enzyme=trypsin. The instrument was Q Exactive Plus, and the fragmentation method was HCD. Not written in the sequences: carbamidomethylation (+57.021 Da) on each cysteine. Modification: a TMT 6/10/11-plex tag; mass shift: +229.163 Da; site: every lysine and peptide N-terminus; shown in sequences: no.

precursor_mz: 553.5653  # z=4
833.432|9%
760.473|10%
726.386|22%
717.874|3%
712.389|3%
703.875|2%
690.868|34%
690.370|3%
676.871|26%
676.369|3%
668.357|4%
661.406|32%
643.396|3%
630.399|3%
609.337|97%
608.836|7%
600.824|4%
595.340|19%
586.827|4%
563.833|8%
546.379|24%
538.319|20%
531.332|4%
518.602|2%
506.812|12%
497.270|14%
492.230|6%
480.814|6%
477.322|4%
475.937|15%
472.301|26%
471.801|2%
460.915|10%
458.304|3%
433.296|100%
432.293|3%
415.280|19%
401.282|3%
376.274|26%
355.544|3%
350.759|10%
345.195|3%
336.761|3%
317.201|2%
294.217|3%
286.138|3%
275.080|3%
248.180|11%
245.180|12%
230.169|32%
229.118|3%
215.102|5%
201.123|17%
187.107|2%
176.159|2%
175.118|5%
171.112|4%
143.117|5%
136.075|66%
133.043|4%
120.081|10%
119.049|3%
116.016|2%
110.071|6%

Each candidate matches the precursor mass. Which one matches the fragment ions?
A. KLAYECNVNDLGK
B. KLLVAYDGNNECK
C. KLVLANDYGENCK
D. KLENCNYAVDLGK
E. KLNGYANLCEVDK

Option: D; peptide: KLENCNYAVDLGK.

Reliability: firm, 99%
Annotation:
133.043 → imm. C(cam)
136.075 → imm. Y
143.117 → internal AV-CO
171.112 → internal AV
187.107 → internal VD-CO
201.123 → internal DL-CO
215.102 → internal VD
229.118 → internal DL
230.169 → cleaved tag
275.080 → internal NC
286.138 → internal AVD
294.217 → b1++
350.759 → b2++
376.274 → y1
415.280 → b3++
433.296 → y2
472.301 → b4++
546.379 → y3
600.824 → b6-NH3++
609.337 → b6++
643.396 → y4-H2O
661.406 → y4
690.868 → b7++
717.874 → b8-NH3++
726.386 → b8++
760.473 → y5
833.432 → b10++